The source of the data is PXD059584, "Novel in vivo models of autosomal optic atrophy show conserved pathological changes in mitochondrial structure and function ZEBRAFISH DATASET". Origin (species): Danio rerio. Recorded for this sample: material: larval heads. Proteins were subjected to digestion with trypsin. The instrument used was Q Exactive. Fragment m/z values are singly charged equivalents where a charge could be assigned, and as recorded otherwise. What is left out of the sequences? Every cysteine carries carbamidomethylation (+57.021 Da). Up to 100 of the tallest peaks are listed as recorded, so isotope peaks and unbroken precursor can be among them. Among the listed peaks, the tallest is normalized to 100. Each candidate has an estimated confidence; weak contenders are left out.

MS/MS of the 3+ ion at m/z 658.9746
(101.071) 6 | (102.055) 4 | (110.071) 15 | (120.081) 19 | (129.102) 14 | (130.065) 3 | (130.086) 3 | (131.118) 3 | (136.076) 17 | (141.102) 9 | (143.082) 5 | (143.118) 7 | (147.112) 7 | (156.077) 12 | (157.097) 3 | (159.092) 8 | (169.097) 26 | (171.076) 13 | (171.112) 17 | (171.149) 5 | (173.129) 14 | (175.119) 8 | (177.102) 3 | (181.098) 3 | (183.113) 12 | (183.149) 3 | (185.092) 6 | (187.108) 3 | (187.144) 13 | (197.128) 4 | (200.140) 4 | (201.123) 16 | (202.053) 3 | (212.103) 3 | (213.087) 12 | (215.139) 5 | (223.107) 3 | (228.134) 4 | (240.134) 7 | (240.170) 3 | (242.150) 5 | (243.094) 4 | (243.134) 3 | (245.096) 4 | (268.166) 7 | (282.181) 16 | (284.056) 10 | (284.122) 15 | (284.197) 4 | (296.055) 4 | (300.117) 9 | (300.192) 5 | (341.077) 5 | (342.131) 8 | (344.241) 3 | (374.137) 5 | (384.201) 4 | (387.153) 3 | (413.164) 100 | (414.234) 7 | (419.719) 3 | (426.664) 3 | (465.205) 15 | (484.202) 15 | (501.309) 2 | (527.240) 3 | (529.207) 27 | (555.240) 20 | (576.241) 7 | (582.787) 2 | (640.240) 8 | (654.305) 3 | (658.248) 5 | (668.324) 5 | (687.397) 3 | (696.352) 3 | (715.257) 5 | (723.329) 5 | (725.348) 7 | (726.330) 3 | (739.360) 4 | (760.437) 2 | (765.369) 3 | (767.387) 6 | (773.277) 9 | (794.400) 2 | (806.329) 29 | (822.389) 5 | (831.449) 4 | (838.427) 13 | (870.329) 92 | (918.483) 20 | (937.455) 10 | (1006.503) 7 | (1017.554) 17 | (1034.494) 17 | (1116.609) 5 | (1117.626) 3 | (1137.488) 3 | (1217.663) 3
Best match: VALPADEAAPAVPDEPM(+15.99)EH, probability 99%
Molecular formula: C85H131N21O31S; Monoisotopic mass: 1973.9041 Da; Share of listed intensity explained: 50%; Bonds covered: 9 of 18; Source protein: Proteasome subunit alpha type (psma1, Q6DGX8); Location: 244-262; Protein's organism: Danio rerio; Measured neutral mass: 1973.902 Da; Order taken from the database: V1-A2, P4-E7, P10-V12, D14-E15, P16-E18
Fragment annotation:
| m/z | ion |
|---|---|
| 156.077 | y1 |
| 529.207 | y4 |
| 773.277 | y6 |
| 870.329 | y7 |
| 1137.488 | y10 |
| 171.112 | b2 |
| 284.197 | b3 |
| 696.352 | b7 |
| 767.387 | b8 |
| 838.427 | b9 |
| 465.205 | y4-64 |
| 640.240 | y5-18 |
| 806.329 | y7-64 |
| 426.664 | y7-18(2+) |
| 143.118 | a2 |
| 240.134 | int(AAP) |
| 268.166 | int(PAV) |
| 282.181 | int(ALP) |
| 284.122 | int(PAD) |
| 342.131 | int(PDE) |
| 374.137 | int(EPM(+15.99)) |
| 387.153 | int(ADEA) |
| 413.164 | int(PADE) |
| 484.202 | int(PADEA) |
| 555.240 | int(PADEAA) |
| 715.257 | int(PDEPM(+15.99)E) |
| 102.055 | imm(E) |
| 110.071 | imm(H) |